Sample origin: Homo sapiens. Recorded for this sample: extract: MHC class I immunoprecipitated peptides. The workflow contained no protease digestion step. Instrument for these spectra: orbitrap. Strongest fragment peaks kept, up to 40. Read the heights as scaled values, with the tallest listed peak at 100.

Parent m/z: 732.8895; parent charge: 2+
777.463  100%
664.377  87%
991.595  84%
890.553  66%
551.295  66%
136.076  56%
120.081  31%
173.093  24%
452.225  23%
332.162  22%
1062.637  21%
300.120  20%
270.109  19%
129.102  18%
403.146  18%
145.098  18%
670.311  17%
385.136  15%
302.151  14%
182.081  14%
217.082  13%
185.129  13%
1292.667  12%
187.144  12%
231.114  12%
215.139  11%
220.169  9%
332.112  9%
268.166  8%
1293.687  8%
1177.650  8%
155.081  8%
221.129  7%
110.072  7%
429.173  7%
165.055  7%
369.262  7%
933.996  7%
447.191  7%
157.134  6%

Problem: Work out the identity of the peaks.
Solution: 182.081 = y1 +Y; 452.225 = y3 +NR; 551.295 = y4 +V; 664.377 = y5 +I; 777.463 = y6 +L; 890.553 = y7 +L; 991.595 = y8 +T; 1062.637 = y9 +A; 1177.650 = y10 +D; 1292.667 = y11 +D; 173.093 = b2 +AT; 403.146 = b4 +DD; 155.081 = b2-H2O; 270.109 = b3-H2O; 385.136 = b4-H2O; 670.311 = b7-H2O; 145.098 = a2; 187.144 = internal TL-CO; 215.139 = internal TL; 217.082 = internal TD; 332.112 = internal TDD; 136.076 = imm. Y

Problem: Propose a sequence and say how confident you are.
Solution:
1. ATDDATLLIVNRY (firm)

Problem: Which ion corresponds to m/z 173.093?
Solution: Ion b2 is the peak at m/z 173.093: the first 2 residues (AT), charge 1+.

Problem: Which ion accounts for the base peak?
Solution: That peak, m/z 777.463, is y6: the last 6 residues (LIVNRY), charge 1+.

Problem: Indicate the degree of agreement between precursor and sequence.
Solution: The m/z calculates to 732.8883, so the error is +1.7 ppm.

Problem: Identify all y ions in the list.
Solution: y1, y3, y4, y5, y6, y7, y8, y9, y10 and y11.